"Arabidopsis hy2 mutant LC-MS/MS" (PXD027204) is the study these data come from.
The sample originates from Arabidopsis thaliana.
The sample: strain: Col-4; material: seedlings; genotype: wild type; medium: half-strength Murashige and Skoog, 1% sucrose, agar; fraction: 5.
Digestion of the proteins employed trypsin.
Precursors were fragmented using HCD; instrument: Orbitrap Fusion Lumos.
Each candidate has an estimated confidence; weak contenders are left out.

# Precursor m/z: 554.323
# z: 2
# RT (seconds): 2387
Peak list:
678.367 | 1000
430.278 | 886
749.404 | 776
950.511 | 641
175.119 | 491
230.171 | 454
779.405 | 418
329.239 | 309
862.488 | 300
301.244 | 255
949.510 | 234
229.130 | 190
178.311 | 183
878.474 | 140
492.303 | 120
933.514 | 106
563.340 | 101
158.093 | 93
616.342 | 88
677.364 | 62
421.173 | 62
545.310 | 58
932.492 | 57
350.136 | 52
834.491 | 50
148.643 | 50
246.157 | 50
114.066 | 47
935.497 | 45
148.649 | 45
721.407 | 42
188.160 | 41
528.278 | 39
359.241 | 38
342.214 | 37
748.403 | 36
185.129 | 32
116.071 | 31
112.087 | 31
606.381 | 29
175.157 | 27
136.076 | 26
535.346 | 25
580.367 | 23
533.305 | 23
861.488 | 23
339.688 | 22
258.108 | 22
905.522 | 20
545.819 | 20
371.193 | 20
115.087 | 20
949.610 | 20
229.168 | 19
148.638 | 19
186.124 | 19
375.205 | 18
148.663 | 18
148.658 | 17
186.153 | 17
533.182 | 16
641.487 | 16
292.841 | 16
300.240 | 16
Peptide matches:
1) (+229.16)-VYADAIAR - 99%
Modifications: a TMT 6/10/11-plex tag on the N-terminus
Molecular formula: C47[13C]4H83N12[15N]O14
Calculated monoisotopic mass: 1106.6287 Da
Cleavages seen: 7 of 7
Observed mass: 1106.631 Da
Residues the ladder does not order: none
Peak assignments:
m/z 112.087: immonium R-NH3
m/z 136.076: immonium Y
m/z 158.093: y1-NH3
m/z 175.119: y1
m/z 185.129: int. AI
m/z 229.130: y2-NH3
m/z 230.171: cleaved tag
m/z 246.157: y2
m/z 258.108: int. ADA
m/z 301.244: a1
m/z 329.239: b1
m/z 342.214: y3-NH3
m/z 350.136: int. YAD
m/z 359.241: y3
m/z 371.193: int. ADAI
m/z 421.173: int. YADA
m/z 430.278: y4
m/z 492.303: b2
m/z 528.278: y5-NH3
m/z 535.346: a3
m/z 545.310: y5
m/z 563.340: b3
m/z 616.342: y6
m/z 678.367: b4
m/z 721.407: a5
m/z 749.404: b5
m/z 779.405: y7
m/z 834.491: a6
m/z 862.488: b6